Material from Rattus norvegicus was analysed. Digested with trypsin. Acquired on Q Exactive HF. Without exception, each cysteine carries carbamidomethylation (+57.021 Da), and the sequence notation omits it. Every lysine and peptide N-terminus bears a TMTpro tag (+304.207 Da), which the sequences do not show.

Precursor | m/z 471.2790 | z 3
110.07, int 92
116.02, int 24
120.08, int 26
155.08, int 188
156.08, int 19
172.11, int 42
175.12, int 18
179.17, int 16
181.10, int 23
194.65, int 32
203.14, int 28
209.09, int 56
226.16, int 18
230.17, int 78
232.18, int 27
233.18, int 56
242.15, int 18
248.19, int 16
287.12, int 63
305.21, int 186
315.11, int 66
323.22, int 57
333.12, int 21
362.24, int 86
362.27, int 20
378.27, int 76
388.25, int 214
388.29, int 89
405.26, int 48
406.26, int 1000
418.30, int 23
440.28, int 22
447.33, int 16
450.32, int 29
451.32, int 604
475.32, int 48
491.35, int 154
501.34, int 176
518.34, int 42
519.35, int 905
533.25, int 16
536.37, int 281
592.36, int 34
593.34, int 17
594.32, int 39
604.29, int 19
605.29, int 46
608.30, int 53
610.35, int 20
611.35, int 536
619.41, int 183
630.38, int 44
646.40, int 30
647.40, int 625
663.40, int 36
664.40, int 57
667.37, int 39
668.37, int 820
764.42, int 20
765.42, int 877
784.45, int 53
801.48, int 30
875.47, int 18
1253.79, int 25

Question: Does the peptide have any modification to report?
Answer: No modifications to list.

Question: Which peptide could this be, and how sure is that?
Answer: TLQPGCK
Probability: 99%

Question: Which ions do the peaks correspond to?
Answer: int. PG = 155.08, y1++ = 226.16, int. LQ = 242.15, tag ion = 305.21, int. PGC = 315.11, a1 = 378.27, b1 = 406.26, y1 = 451.32, a2 = 491.35, b2-H2O = 501.34, b2 = 519.35, y2-H2O = 593.34, y2-NH3 = 594.32, y2 = 611.35, a3 = 619.41, b3-NH3 = 630.38, b3 = 647.40, y3 = 668.37, y4 = 765.42, b5-NH3 = 784.45, b5 = 801.48

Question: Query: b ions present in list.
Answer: b1, b2, b3 and b5.